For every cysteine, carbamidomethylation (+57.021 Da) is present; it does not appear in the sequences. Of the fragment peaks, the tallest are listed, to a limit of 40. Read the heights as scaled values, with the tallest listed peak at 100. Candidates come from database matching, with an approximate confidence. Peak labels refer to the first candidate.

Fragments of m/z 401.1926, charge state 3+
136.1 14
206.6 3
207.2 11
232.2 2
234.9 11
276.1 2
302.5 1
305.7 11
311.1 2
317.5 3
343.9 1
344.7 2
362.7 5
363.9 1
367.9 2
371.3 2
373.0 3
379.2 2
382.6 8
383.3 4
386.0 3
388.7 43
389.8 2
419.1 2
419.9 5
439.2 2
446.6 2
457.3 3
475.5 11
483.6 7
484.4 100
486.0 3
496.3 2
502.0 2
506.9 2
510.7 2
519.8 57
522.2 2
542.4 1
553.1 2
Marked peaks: Imm-Y (136.1), a2 (207.2), b2 (234.9), y2 (276.1), b7++ (382.6), y7++ (419.9), y3 (439.2), y8-H2O++ or y8-NH3++ (475.5), y8++ (484.4), y4 (496.3), y9++ (519.8)
Proposed peptide: YAERQ(deam)GGYTR
ID confidence: moderate
Measured neutral mass: 1200.556 Da

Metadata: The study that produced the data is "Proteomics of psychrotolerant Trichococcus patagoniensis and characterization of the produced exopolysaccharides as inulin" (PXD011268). The sample under study is from Trichococcus patagoniensis. Sample conditions: strain: DSM 18806T; material: cells; treatment: growth at 0 °C; extract: French press lysate, in-gel tryptic digest; fraction: gel slice d. Protease: trypsin. Run on LTQ Orbitrap, fragmented with CID. Fragment masses are of low resolution, good to about 0.5 m/z.